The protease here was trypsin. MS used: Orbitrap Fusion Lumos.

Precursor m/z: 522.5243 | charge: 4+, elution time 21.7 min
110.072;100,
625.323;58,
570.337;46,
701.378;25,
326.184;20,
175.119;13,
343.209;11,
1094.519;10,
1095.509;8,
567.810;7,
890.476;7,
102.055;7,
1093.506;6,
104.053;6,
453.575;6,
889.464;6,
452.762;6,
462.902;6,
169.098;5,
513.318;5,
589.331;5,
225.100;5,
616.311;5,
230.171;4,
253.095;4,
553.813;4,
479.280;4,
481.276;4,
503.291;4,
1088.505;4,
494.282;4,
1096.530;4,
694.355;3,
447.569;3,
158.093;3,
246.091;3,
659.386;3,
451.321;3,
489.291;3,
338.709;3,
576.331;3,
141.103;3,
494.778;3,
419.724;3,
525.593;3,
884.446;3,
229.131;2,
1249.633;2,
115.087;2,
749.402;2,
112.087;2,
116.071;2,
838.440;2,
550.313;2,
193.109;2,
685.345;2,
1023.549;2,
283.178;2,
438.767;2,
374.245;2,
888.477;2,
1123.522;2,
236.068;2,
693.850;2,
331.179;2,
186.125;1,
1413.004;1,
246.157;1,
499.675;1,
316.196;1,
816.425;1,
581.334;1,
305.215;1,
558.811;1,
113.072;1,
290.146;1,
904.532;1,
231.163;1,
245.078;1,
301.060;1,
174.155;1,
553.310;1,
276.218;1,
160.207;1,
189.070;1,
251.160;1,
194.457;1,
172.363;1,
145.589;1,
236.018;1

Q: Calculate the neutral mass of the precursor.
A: Mass (neutral) 2086.068 Da, computed as (m/z − 1.00728) × 4.

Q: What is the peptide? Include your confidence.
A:
#1 (tmtpro)-RGGTVETEDHMGGIPAR (very strong)

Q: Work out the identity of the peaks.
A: 102.06: immonium E, 104.05: immonium M, 110.07: immonium H, 112.09: immonium R-NH3, 141.10: int(PA-CO), 158.09: y1-NH3, 169.10: int(PA), 175.12: y1, 189.07: int(MG), 225.10: int(DH-CO), 229.13: y2-NH3, 231.16: b1 2+, 245.08: int(ED), 246.09: int(MGG), 246.16: y2, 251.16: b2-NH3 2+, 253.10: int(DH), 305.22: intact tag, 326.18: y3-NH3, 338.71: b4 2+, 343.21: y3, 419.72: y8 2+, 452.76: b6 2+, 462.90: b10 3+, 494.28: b7-H2O 2+, 494.78: b7-NH3 2+, 503.29: b7 2+, 513.32: y5, 525.59: b12 3+, 553.31: y6-NH3, 558.81: b8-H2O 2+, 567.81: b8 2+, 570.34: y6, 616.31: b9-H2O 2+, 625.32: b9 2+, 659.39: b4-NH3, 685.35: b10-NH3 2+, 693.85: b10 2+, 701.38: y7, 838.44: y8, 904.53: b6, 1249.63: b9